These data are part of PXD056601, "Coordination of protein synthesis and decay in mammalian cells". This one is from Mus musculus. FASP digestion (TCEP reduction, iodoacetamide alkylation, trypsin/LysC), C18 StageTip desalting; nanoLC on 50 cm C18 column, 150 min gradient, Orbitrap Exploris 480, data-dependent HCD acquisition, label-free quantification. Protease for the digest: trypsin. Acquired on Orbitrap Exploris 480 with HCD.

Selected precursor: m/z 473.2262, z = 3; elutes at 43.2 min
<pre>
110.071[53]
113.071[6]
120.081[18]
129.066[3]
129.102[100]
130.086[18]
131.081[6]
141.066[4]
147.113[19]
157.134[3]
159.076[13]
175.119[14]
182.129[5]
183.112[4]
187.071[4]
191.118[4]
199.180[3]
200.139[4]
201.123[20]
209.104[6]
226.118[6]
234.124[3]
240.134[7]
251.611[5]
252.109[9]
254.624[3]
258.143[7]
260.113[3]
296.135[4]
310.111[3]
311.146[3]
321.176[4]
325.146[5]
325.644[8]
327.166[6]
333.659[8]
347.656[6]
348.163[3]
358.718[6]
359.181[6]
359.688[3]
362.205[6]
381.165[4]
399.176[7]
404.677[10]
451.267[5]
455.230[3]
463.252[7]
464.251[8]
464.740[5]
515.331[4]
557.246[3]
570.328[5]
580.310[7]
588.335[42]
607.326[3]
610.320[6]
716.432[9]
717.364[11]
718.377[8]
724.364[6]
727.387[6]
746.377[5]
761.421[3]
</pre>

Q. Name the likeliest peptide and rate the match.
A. GTHNFHNFTSQK
Confidence in the match: 99%
Runners-up: none found

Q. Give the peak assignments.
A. {"129.102": "y1-H2O", "110.071": "imm H", "147.113": "y1", "130.086": "y1-NH3", "120.081": "imm F", "159.076": "b2", "404.677": "b7²⁺", "463.252": "y4", "399.176": "internal HNF", "258.143": "y2-NH3", "131.081": "a2", "724.364": "y6", "610.320": "y5", "347.656": "b6²⁺", "362.205": "y3", "296.135": "b3", "141.066": "b2-H2O", "557.246": "b5"}

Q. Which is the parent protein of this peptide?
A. Pseudouridylate synthase 1 homolog (Pus1, Q9WU56), residues 237 to 248.

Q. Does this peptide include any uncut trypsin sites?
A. Count: 0.